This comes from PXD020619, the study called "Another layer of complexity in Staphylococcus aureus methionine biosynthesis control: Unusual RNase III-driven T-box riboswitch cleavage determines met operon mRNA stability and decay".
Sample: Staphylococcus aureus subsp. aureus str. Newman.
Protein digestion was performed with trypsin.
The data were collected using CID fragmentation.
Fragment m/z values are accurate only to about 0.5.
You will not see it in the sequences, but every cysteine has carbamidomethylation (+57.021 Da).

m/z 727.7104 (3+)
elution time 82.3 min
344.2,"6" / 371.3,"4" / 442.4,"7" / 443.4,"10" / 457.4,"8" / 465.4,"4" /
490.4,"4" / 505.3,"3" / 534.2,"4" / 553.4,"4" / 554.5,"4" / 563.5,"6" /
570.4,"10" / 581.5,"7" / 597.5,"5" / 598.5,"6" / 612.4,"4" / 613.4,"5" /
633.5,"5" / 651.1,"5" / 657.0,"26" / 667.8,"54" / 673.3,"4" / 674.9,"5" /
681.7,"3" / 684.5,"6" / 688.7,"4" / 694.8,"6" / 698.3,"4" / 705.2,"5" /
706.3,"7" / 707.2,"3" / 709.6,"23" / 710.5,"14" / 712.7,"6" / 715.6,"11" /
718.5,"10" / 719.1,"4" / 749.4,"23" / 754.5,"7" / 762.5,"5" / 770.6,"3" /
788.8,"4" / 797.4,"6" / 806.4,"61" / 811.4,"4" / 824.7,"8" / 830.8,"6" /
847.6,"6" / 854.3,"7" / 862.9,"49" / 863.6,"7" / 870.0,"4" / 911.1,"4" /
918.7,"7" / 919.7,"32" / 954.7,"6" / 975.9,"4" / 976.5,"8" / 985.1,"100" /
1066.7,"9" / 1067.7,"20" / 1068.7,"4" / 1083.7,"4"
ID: VIMILNYPNNPTGYTPTHK(+8.01) 99%
Molecular formula: C93[13C]6H153N23[15N]2O28S
Calculated monoisotopic mass: 2180.1180 Da
Explained intensity: 54%
Organism: Staphylococcus aureus
Ion assignments: {"y4": 490.4, "y6": 754.5, "y7": 811.4, "y9^2": 505.3, "y12^2": 667.8, "y13^2": 749.4, "y14^2": 806.4, "y15^2": 862.9, "y16^2": 919.7, "y17^2": 985.1, "b3": 344.2, "b4": 457.4, "b5": 570.4, "b6": 684.5, "b7": 847.6, "y17-18^2 or y17-17^2": 976.5}